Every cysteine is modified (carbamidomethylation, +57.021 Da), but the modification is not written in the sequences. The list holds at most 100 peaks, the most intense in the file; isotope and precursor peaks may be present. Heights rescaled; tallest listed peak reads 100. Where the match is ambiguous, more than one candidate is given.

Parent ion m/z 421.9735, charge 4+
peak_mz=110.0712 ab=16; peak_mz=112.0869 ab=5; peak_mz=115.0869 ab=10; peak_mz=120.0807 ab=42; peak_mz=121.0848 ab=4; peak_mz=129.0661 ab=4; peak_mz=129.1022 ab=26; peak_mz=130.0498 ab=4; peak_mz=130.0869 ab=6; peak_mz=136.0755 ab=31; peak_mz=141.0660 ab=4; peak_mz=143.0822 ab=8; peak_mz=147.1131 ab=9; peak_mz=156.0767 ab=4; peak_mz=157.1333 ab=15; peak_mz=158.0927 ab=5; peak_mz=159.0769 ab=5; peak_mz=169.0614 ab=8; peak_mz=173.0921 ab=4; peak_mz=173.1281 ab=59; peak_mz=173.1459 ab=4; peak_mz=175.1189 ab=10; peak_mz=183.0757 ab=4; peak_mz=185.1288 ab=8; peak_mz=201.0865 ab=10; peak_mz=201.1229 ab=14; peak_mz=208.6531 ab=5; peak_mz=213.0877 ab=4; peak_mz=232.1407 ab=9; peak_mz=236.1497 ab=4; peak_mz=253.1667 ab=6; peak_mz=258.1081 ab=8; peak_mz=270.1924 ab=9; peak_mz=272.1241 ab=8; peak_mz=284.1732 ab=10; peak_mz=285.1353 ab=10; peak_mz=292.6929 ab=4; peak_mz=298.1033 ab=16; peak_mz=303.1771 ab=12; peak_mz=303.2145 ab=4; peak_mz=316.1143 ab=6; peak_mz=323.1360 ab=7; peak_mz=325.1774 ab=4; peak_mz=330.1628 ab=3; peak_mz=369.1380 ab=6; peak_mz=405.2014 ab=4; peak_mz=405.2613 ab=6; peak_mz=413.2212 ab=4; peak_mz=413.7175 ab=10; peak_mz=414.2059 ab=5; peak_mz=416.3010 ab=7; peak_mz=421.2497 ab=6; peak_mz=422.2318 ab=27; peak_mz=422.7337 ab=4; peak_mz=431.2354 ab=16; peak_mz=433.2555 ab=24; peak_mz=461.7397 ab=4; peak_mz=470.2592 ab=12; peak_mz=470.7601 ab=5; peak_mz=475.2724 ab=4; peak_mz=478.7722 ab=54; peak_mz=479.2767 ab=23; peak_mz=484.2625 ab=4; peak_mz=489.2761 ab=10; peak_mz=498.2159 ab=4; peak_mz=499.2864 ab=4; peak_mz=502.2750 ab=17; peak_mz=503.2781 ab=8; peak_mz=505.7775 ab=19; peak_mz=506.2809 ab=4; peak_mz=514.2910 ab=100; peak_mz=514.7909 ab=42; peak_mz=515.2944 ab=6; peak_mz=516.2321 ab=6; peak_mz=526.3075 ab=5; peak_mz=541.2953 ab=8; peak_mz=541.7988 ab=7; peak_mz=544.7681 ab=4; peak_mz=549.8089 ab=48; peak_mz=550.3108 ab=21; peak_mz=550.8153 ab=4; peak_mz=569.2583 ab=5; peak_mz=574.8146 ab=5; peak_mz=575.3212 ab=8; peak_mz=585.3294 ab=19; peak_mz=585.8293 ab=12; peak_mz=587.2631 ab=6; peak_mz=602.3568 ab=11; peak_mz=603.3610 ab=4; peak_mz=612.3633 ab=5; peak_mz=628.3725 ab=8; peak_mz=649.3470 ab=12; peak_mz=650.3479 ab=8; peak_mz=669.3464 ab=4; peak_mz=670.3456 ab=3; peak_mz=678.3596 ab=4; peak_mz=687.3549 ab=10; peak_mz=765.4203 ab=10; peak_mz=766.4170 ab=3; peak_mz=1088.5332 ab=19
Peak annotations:
ion	m/z
y1	175.1189
y2	232.1407
y3	303.1771
y4	431.2354
y6	687.3549
y8²⁺	478.7722
y9²⁺	514.2910
y10²⁺	549.8089
y11²⁺	585.3294
y13²⁺	678.3596
b2	201.1229
b3	330.1628
b5	516.2321
b6	587.2631
y1-NH3	158.0927
y4-NH3	414.2059
y7-NH3²⁺	413.7175
y8-NH3²⁺	470.2592
y9-NH3²⁺	505.7775
y10-NH3²⁺	541.2953
b5-H2O	498.2159
b6-H2O	569.2583
a2	173.1281
int(AA-CO)	115.0869
int(AG)	129.0661
int(AA)	143.0822
int(AL-CO)	157.1333
int(EA-CO)	173.0921
int(EA-H2O)	183.0757
int(AL)	185.1288
int(EA)	201.0865
int(GEA)	258.1081
int(LR)	270.1924
int(EAA)	272.1241
int(EGE-H2O)	298.1033
int(EGE)	316.1143
int(LRQQ)	526.3075
R-NH3 immonium	112.0869
y8-NH3²⁺ 13C	470.7601
y8²⁺ 13C	479.2767
y9-NH3²⁺ 13C	506.2809
y9²⁺ 13C	514.7909
y9²⁺ 13C2	515.2944
y10-NH3²⁺ 13C	541.7988
y10²⁺ 13C	550.3108
y10²⁺ 13C2	550.8153
y11²⁺ 13C	585.8293
Peptide call: SLEGEAAALRQQQAGR, probability 0.99
Modifications: none
Calculated monoisotopic mass: 1683.8652 Da
Precursor mass error: -0.2 ppm
Matched intensity: 60%
Backbone bonds with an ion: 11 of 15
Observed mass: 1683.865 Da
Stretches of unproven order: S1-L2, G4-E5, L9-R10

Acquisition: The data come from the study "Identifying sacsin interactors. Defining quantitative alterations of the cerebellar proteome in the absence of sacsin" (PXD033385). Species in the dataset: Homo sapiens and Mus musculus. Sample conditions: strain: C57BL/6; material: cerebellum; genotype: Sacs knockout; extract: whole tissue lysate (8 M urea); method: Orbitrap Exploris 480. Peptides were produced with trypsin as the protease. Fragmentation type: HCD.